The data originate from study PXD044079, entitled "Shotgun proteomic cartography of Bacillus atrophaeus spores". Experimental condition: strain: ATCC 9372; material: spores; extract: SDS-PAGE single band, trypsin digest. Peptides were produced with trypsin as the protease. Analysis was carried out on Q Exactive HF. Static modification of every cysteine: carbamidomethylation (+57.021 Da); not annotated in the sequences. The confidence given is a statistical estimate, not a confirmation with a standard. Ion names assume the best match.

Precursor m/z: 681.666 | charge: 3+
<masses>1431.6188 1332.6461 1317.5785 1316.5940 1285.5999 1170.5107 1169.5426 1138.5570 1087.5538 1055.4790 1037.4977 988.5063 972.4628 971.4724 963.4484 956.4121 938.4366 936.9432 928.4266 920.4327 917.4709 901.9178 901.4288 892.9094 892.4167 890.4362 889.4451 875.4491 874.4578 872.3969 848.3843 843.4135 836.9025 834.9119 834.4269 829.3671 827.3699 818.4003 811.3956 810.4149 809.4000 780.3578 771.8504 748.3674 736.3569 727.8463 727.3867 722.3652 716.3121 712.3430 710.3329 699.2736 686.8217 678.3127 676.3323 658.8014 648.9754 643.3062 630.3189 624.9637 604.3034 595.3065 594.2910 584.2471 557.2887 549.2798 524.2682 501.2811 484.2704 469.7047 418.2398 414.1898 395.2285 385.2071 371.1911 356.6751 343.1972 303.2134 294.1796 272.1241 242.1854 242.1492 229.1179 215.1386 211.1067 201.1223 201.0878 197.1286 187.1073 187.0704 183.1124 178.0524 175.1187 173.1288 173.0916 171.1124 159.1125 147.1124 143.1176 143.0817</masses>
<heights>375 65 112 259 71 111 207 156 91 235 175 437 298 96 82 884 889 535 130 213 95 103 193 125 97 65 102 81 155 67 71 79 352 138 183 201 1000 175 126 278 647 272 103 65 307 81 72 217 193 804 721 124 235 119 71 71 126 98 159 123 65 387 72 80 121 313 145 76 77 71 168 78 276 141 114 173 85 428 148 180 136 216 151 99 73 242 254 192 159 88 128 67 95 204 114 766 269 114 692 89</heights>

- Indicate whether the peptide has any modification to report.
  No modifications to list.

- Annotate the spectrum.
  143.0817 = AA internal, 143.1176 = a2, 147.1124 = y1, 171.1124 = b2, 173.0916 = AE-CO internal, 201.0878 = AE internal, 201.1223 = VE-CO internal, 211.1067 = VE-H2O internal, 229.1179 = VE internal, 242.1492 = b3, 242.1854 = LK internal, 272.1241 = AAE internal, 303.2134 = y2, 343.1972 = a4, 356.6751 = y5^2, 371.1911 = b4, 385.2071 = AAEL internal, 414.1898 = y6^2, 418.2398 = y3, 469.7047 = y7-H2O^2, 484.2704 = b5, 549.2798 = y4, 624.9637 = y15^3, 658.8014 = y10^2, 712.3430 = y5, 716.3121 = y11^2, 771.8504 = y12-NH3^2, 780.3578 = y12^2, 827.3699 = y6, 836.9025 = y13^2, 874.4578 = b8, 892.4167 = y14-H2O^2, 892.9094 = y14-NH3^2, 901.4288 = y14^2, 928.4266 = y15-NH3^2, 936.9432 = y15^2, 956.4121 = y7, 963.4484 = y16-H2O^2, 971.4724 = b9-NH3, 972.4628 = y16^2, 988.5063 = b9, 1055.4790 = y8, 1316.5940 = y10, 1431.6188 = y11

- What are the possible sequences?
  {"VAAELKDFNVEDYMDRK": "99%"}